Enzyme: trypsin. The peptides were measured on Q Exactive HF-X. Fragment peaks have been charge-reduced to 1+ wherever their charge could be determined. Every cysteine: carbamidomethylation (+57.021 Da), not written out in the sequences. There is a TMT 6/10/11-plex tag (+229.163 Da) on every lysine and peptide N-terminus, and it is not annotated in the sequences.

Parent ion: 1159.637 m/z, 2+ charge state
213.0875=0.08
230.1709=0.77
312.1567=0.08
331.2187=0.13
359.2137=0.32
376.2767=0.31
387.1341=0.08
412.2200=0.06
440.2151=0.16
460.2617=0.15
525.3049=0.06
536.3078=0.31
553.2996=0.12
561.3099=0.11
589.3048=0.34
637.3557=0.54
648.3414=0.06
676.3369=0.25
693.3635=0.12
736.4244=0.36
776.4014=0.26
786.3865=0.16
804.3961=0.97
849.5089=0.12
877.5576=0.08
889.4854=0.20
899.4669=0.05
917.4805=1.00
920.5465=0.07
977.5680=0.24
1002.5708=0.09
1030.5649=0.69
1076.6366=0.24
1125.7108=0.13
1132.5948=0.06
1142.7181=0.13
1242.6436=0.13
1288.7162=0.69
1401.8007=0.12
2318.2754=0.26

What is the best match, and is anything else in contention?
ETESQLLPDVGAIVTCK (high)

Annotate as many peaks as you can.
376.2767 y1, 536.3078 y2, 637.3557 y3, 736.4244 y4, 849.5089 y5, 920.5465 y6, 977.5680 y7, 1076.6366 y8, 1288.7162 y10, 1401.8007 y11, 359.2137 b1, 460.2617 b2, 589.3048 b3, 676.3369 b4, 804.3961 b5, 917.4805 b6, 1030.5649 b7, 1242.6436 b9, 786.3865 b5-H2O, 899.4669 b6-H2O, 331.2187 a1, 561.3099 a3, 648.3414 a4, 776.4014 a5, 889.4854 a6, 1002.5708 a7, 2318.2754 parent, 213.0875 int. PD, 312.1567 int. PDV, 440.2151 int. PDVGA, 553.2996 int. PDVGAI, 230.1709 cleaved tag

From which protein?
Exosome complex component CSL4 (EXOSC1, Q9Y3B2), residues 58 to 74.

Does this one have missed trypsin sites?
No, none.

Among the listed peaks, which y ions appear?
y1, y2, y3, y4, y5, y6, y7, y8, y10 and y11.

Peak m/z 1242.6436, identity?
The peak at m/z 1242.6436 comes from b9, that is, the first 9 residues (ETESQLLPD), charge 1+.